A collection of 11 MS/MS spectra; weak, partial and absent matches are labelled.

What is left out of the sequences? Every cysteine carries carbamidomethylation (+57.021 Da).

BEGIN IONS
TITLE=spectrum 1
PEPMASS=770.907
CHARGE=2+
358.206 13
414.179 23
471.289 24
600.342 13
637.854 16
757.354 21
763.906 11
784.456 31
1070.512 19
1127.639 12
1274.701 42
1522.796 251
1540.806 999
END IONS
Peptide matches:
1) EHFEK[hydroxyisobutyryl]AIELNPK (prob. 0.35)
Measured neutral mass: 1539.799 Da
Identified fragments:
358.206,y3
414.179,b3
471.289,y4
600.342,y5
637.854,y10^2+
757.354,b5
784.456,y7
1070.512,b8
1127.639,y9
1274.701,y10
1540.806,parent

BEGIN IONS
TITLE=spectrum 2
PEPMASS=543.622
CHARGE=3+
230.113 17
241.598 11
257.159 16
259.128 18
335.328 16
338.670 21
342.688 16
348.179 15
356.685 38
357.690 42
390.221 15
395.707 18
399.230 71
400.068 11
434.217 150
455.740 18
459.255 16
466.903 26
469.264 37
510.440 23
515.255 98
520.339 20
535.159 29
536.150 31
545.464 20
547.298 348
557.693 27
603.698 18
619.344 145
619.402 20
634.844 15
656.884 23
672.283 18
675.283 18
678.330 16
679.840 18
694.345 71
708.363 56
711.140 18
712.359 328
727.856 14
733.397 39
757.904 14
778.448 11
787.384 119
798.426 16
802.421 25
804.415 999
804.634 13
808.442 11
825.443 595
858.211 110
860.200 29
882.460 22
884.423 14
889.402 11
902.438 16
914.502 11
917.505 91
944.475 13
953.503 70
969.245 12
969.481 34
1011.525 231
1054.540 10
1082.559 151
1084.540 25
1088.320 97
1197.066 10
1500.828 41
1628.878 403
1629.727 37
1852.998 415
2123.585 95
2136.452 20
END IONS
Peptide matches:
1) TSHATK[hydroxyisobutyryl]IWAICVR (prob. 0.90)
Mods: hydroxyisobutyrylation on K6 | Monoisotopic mass: 1627.8504 Da | From protein: Carnitine O-palmitoyltransferase 1, muscle isoform (Cpt1b, Q924X2) | Species: Mus musculus | Measured neutral mass: 1627.844 Da
Identified fragments:
257.159,y2-NH3
356.685,b6^2+
434.217,y3
459.255,y7^2+
547.298,y4
678.330,b11^2+
694.345,b6-H2O
712.359,b6
787.384,y6-NH3
804.415,y6
825.443,b7
917.505,y7
1011.525,b8
1082.559,b9

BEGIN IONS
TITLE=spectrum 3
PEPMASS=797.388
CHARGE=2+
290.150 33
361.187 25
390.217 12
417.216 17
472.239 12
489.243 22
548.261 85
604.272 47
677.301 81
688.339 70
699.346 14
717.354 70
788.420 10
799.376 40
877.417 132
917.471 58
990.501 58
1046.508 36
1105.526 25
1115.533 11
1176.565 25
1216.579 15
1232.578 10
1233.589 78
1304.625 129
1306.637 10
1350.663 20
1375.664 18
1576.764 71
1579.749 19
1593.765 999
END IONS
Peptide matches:
1) AFAAGADIK[Lactyl]EMQNR (prob. 0.90)
Mods: lactylation on K9 | Monoisotopic mass: 1592.7617 Da | Measured neutral mass: 1592.761 Da
Identified fragments:
290.150,b3
361.187,b4
417.216,y3
489.243,b6
548.261,y4
604.272,b7
677.301,y5
688.339,y12^2+
699.346,b8-H2O
717.354,b8
877.417,y6
917.471,b9
990.501,y7
1046.508,b10
1105.526,y8
1176.565,y9
1233.589,y10
1304.625,y11
1375.664,y12
1593.765,parent

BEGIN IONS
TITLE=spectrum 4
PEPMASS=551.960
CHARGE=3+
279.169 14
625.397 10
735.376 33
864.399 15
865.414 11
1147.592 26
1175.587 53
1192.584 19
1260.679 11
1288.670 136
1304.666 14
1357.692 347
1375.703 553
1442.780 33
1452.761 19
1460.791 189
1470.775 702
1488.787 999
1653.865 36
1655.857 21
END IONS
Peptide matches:
1) ALEEFHHPK[hydroxyisobutyryl]LSLF (prob. 0.90)
Mods: hydroxyisobutyrylation on K9 | Monoisotopic mass: 1652.8562 Da | From protein: Hydroxylysine kinase (Hykk, Q5U5V2) | Species: Mus musculus | Measured neutral mass: 1652.858 Da
Identified fragments:
279.169,y2
625.397,internal PK[hydroxyisobutyryl]LSL
735.376,y11^2+
864.399,b7
1147.592,a9
1175.587,b9
1260.679,a10
1288.670,b10
1357.692,b11-H2O
1375.703,b11
1460.791,a12
1470.775,b12-H2O
1488.787,b12
1653.865,parent

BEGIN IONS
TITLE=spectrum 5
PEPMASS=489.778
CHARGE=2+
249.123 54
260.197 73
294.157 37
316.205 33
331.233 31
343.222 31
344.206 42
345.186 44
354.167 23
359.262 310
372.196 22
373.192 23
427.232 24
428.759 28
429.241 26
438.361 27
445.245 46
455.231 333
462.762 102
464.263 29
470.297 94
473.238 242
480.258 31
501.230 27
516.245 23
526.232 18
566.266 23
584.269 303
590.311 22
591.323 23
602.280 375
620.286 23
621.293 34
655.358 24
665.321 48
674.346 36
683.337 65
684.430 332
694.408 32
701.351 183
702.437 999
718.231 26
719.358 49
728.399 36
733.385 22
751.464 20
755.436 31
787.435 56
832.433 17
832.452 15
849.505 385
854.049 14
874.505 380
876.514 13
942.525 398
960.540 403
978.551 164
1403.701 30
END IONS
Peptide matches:
1) EFK[hydroxyisobutyryl]EVLK (prob. 0.90)
Mods: hydroxyisobutyrylation on K3 | Monoisotopic mass: 977.5433 Da | Measured neutral mass: 977.541 Da
Identified fragments:
249.123,a2
260.197,y2
359.262,y3
470.297,y4-H2O
473.238,b3-H2O
602.280,b4-H2O
620.286,b4
684.430,y5-H2O
701.351,b5-H2O
702.437,y5
719.358,b5
832.452,b6
849.505,y6
978.551,parent

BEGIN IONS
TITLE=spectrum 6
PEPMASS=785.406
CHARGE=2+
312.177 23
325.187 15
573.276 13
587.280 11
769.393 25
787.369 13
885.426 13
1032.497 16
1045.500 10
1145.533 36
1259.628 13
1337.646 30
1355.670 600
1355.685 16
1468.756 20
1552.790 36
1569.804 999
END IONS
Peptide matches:
1) TLPLNFDK[hydroxyisobutyryl]AGDHR (prob. 0.40)
Measured neutral mass: 1568.797 Da
Identified fragments:
312.177,y2
325.187,internal PLN
573.276,y9^2+
587.280,internal PLNFD
769.393,y6
1145.533,y9
1355.670,y11
1468.756,y12
1569.804,parent

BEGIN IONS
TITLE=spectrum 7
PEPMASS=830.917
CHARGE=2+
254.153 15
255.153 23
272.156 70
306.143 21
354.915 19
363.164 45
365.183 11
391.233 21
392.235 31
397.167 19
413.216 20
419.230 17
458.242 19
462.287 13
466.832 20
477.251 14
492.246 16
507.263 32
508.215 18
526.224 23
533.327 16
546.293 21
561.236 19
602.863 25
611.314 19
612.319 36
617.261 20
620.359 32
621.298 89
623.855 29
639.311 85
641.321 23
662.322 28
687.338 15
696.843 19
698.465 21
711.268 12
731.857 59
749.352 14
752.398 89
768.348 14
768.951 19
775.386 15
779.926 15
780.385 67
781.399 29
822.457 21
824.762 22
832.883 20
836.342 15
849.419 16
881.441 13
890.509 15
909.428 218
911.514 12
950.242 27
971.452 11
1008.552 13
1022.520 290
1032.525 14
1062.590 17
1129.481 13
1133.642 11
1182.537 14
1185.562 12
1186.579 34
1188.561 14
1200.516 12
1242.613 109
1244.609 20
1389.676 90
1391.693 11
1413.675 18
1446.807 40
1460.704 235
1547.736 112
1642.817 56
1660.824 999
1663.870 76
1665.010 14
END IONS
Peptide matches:
1) ISAFGYLECSAK[hydroxyisobutyryl]TK (prob. 0.90)
Mods: hydroxyisobutyrylation on K12 | Monoisotopic mass: 1659.8178 Da | From protein: Rho-related GTP-binding protein RhoC (Rhoc, Q62159) | Species: Mus musculus | Measured neutral mass: 1659.819 Da
Identified fragments:
254.153,b3-H2O
272.156,b3
306.143,internal SAF
363.164,internal SAFG
391.233,a4
419.230,b4
458.242,b5-H2O
462.287,y3
533.327,y4
611.314,a6
620.359,y5
621.298,b6-H2O
639.311,b6
749.352,b13-NH3^2+
752.398,b7
780.385,y6
881.441,b8
909.428,y7
1022.520,y8
1185.562,y9
1242.613,y10
1389.676,y11
1413.675,b12
1460.704,y12
1547.736,y13
1660.824,parent

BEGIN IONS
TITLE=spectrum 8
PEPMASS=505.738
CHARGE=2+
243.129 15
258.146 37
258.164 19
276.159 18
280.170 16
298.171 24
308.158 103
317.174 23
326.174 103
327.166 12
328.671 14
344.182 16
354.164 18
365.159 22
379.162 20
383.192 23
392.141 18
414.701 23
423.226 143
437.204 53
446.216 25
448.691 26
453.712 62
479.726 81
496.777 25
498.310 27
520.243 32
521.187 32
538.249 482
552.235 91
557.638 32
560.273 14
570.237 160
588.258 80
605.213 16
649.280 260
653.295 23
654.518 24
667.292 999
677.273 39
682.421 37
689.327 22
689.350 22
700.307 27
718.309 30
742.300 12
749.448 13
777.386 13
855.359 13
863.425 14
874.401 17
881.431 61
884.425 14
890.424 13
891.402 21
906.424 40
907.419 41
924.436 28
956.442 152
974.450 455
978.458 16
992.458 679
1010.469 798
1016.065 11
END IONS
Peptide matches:
1) EK[hydroxyisobutyryl]EDFEK (prob. 0.90)
Mods: hydroxyisobutyrylation on K2 | Monoisotopic mass: 1009.4604 Da | From protein: Bifunctional glutamate/proline--tRNA ligase (Eprs1, Q8CGC7) | Species: Mus musculus | Measured neutral mass: 1009.461 Da
Identified fragments:
258.146,y2-H2O
276.159,y2
326.174,b2-H2O
344.182,b2
423.226,y3
520.243,y4-H2O
538.249,y4
570.237,b4-H2O
588.258,b4
649.280,y5-H2O
667.292,y5
718.309,b5-NH3
863.425,y6-H2O
881.431,y6
1010.469,parent

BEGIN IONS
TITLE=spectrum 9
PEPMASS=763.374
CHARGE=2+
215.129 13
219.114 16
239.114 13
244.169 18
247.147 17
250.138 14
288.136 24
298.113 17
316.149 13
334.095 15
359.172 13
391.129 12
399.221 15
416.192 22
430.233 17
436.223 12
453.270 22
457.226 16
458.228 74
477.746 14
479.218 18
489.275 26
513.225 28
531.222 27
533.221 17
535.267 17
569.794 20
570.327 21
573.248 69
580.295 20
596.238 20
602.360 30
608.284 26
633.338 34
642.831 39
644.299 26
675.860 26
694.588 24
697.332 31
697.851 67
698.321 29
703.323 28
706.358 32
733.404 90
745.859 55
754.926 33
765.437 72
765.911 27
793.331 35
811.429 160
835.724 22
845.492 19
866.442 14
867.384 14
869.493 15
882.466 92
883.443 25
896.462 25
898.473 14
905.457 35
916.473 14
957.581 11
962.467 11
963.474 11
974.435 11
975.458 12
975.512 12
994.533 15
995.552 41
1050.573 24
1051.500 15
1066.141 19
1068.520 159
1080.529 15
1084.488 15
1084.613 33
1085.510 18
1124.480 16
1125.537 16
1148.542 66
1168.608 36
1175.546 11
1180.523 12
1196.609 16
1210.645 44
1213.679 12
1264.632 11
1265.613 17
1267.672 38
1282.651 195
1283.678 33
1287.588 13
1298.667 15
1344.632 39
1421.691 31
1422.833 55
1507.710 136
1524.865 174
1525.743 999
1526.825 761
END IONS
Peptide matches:
1) DQK[hydroxyisobutyryl]DGYMLSLNR (prob. 0.90)
Mods: hydroxyisobutyrylation on K3 | Monoisotopic mass: 1524.7242 Da | From protein: Fetuin-B (Fetub, Q9QXC1) | Species: Mus musculus | Measured neutral mass: 1524.733 Da
Identified fragments:
430.233,a3
458.228,b3
489.275,y4
573.248,b4
602.360,y5
697.332,y11-NH3^2+
733.404,y6
793.331,b6
896.462,y7
1051.500,y9-NH3
1068.520,y9
1124.480,b9
1264.632,y10-H2O
1265.613,y10-NH3
1282.651,y10

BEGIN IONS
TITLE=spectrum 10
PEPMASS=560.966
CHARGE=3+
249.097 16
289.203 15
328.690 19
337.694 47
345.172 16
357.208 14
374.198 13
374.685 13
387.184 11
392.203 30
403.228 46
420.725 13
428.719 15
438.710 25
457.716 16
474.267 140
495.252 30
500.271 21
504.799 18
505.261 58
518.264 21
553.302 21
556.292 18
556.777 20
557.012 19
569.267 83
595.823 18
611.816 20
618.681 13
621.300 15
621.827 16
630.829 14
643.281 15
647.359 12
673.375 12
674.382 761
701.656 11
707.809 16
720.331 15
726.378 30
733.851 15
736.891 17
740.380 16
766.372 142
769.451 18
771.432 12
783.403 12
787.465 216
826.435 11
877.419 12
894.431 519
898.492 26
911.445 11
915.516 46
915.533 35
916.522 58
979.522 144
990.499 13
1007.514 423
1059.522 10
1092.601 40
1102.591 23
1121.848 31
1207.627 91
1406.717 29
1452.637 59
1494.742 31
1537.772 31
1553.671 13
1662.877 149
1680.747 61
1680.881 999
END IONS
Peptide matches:
1) EHVEGK[hydroxyisobutyryl]QILSADLR (prob. 0.40)
Measured neutral mass: 1679.876 Da
Identified fragments:
249.097,b2-H2O
328.690,y6-H2O^2+
337.694,y6^2+
374.685,b6-H2O^2+
387.184,internal LSAD
403.228,y3
438.710,b7-H2O^2+
474.267,y4
495.252,b8-H2O^2+
500.271,internal VEGK[hydroxyisobutyryl]
630.829,b11-H2O^2+
674.382,y6
766.372,b6
769.451,y7-H2O
787.465,y7
894.431,b7
898.492,y8-NH3
915.533,y8
979.522,a8
1007.514,b8
1102.591,b9-H2O
1207.627,b10
1680.881,parent

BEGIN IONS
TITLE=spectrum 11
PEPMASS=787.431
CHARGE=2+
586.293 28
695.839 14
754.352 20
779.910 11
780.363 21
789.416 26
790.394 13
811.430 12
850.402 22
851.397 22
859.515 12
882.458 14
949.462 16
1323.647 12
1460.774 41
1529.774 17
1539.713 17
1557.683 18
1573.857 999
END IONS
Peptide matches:
1) LPLSK[hydroxyisobutyryl]VTYPEANR (prob. 0.35)
Measured neutral mass: 1572.847 Da
Identified fragments:
586.293,y5
850.402,y7
949.462,y8
1460.774,y12
1573.857,parent

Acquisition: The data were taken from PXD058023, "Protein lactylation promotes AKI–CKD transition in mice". Sample species: Mus musculus. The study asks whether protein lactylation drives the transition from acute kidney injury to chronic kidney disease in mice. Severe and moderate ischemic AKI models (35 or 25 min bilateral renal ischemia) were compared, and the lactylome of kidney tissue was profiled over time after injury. The enzyme used for digestion was trypsin. Source instrument: timsTOF Pro. The peak lists were processed by MaxQuant, which moves fragments of known charge to their 1+ m/z.